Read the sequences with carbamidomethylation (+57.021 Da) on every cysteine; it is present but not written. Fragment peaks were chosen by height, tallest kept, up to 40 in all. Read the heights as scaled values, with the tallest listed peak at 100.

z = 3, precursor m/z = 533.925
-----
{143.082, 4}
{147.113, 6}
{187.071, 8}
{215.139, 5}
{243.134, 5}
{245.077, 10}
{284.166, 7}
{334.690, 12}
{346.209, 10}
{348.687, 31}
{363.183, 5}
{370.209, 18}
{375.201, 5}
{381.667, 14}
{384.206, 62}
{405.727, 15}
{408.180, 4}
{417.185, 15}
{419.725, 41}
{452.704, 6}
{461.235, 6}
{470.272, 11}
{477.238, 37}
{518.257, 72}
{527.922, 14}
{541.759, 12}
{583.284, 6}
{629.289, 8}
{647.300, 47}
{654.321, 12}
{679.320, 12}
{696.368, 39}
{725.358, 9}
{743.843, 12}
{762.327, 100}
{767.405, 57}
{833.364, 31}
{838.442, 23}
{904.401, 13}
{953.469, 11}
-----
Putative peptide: LERAPEAADEGDAQK
Match confidence: 99%
PTMs: none; Chemical formula: C65H106N20O27; Share of listed intensity explained: 91%; Observed mass: 1598.753 Da
Assignments:
- int. AA, 143.082
- y1+, 147.113
- int. AD, 187.071
- a2+, 215.139
- b2+, 243.134
- int. DE, 245.077
- b5++, 284.166
- y3+, 346.209
- b6++, 348.687
- b7-H2O++, 375.201
- y7++, 381.667
- b7++, 384.206
- y8-H2O++, 408.180
- y8++, 417.185
- b8++, 419.725
- y9++, 452.704
- y4+, 461.235
- b4+, 470.272
- b9++, 477.238
- y5+, 518.257
- p-H2O+++, 527.922
- b10++, 541.759
- y6-H2O+, 629.289
- y6+, 647.300
- y13++, 679.320
- b6+, 696.368
- y14++, 743.843
- y7+, 762.327
- b7+, 767.405
- y8+, 833.364
- b8+, 838.442
- y9+, 904.401
- b9+, 953.469

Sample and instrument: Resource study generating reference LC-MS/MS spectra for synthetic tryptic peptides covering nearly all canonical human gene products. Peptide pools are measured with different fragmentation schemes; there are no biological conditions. The sample: run type: standard. Dissociation method: HCD. Sample: chemically synthesised peptides.